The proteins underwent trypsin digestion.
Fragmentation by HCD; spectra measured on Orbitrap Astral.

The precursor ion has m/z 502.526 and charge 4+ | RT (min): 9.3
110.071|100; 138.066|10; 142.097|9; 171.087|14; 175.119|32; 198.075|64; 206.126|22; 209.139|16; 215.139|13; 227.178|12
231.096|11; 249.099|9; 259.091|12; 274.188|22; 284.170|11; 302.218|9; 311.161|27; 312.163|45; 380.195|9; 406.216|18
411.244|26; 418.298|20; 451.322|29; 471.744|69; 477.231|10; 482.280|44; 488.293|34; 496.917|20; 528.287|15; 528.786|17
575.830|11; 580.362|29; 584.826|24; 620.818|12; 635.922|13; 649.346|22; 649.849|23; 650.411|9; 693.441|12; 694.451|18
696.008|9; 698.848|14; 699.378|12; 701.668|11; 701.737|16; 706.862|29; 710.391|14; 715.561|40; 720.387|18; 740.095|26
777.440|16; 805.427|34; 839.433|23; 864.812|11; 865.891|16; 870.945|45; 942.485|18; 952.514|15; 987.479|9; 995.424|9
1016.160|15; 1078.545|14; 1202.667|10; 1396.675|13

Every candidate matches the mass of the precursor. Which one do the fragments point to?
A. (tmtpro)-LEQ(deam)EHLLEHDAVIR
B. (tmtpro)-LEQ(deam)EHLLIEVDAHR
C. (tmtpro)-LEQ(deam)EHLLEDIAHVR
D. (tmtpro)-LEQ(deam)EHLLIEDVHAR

Best fit: C
Number of matched b and y ions: 12 for A, 10 for B, 17 for C and 11 for D.

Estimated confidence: 95%
Fragment assignments:
mz,ion
175.119,y1
274.188,y2
411.244,y3
206.126,y3(2+)
482.280,y4
710.391,y6
839.433,y7
952.514,y8
1202.667,y10
418.298,b1
805.427,b4
942.485,b5
471.744,b5(2+)
528.287,b6(2+)
584.826,b7(2+)
649.346,b8(2+)
706.862,b9(2+)
575.830,b7-H2O(2+)
231.096,int(EQ(deam)-CO)
259.091,int(EQ(deam))
110.071,Imm-H
528.786,b6(2+) M+1
649.849,b8(2+) M+1